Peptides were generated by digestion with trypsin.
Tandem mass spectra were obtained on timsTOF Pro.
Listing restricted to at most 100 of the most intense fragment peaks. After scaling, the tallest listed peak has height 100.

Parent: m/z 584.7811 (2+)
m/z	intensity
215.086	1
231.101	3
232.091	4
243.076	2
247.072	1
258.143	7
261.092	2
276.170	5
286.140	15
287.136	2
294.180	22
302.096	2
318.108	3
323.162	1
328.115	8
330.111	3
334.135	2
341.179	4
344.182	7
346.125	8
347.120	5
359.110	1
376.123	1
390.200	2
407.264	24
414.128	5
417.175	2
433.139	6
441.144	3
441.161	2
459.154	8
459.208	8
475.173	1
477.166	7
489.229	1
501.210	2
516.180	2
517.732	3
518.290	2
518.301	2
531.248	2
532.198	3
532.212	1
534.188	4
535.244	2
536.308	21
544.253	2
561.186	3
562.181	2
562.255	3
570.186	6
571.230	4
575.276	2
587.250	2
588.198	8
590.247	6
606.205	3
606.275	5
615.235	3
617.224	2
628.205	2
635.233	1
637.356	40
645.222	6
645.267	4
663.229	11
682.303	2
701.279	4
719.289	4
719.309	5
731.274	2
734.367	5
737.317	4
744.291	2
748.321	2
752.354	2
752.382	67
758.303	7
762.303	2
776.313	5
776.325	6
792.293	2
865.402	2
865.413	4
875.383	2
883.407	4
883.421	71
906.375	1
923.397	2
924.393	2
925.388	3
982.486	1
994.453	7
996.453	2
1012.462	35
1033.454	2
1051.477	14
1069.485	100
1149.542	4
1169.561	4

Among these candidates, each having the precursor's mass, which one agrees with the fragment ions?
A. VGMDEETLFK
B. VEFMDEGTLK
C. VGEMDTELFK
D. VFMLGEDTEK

Option C, VGEMDTELFK. Matched b and y ion counts: 9 for A, 2 for B, 14 for C and 2 for D.

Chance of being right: 99%
Fragment annotation:
- int MD, 247.072
- a3, 258.143
- int EM, 261.092
- y2-H2O, 276.170
- b3, 286.140
- y2, 294.180
- int DTE-H2O, 328.115
- int TEL, 344.182
- int DTE, 346.125
- int ELF, 390.200
- y3, 407.264
- b4, 417.175
- int GEMD, 433.139
- int DTEL, 459.208
- int EMDT, 477.166
- y4-H2O, 518.301
- b5, 532.212
- y9^2, 535.244
- y4, 536.308
- b6-H2O, 615.235
- y5, 637.356
- y6-H2O, 734.367
- b7-H2O, 744.291
- y6, 752.382
- b7, 762.303
- y7-H2O, 865.413
- b8, 875.383
- y7, 883.421
- y8-H2O, 994.453
- y8, 1012.462
- y9-H2O, 1051.477
- y9, 1069.485